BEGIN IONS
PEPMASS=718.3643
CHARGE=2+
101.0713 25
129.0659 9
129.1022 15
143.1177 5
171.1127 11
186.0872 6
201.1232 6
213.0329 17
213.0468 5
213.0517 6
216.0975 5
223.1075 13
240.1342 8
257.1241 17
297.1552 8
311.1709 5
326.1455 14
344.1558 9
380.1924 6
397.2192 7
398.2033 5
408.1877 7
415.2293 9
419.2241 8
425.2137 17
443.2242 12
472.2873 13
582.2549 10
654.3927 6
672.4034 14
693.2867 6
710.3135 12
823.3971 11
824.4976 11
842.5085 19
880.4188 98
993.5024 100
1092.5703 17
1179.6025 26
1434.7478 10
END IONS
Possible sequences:
1. AGQSVIGLQM[Dioxidation]GTNK, probability 90%
Mods: dioxidation on M10
Formula: C58H102N18O22S
Theoretical neutral mass: 1434.7137 Da
Intensity explained: 73%
Backbone bonds with an ion: 9 of 13
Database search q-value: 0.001
From protein: Calponin-3 (CNN3, Q15417)
Protein positions: 159-172
Organism: Homo sapiens
Residues whose order the peaks leave open: A1-G2, G11-K14
Annotation: a2 (101.07) | b2 (129.07) | y1-H2O (129.10) | internal IG-CO (143.12) | internal IG (171.11) | internal GQ (186.09) | internal QS (216.10) | b3 (257.12) | b4-H2O (326.15) | b4 (344.16) | a5 (415.23) | y4 (419.22) | b5-H2O (425.21) | b5 (443.22) | y5 (582.25) | y6-NH3 (693.29) | y6 (710.31) | y7 (823.40) | y8 (880.42) | y9 (993.50) | y10 (1092.57) | y11 (1179.60)

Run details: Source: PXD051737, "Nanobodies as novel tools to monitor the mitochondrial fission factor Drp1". Biological source: Homo sapiens. The sample: strain: U2OS; material: cell lysate pull-down (bound fraction); extract: nanotrap immunoprecipitation. Digestion: trypsin. What were the spectra measured on? Q Exactive HF. Processing: isotope clusters collapsed and converted to charge 1; other peaks left as measured.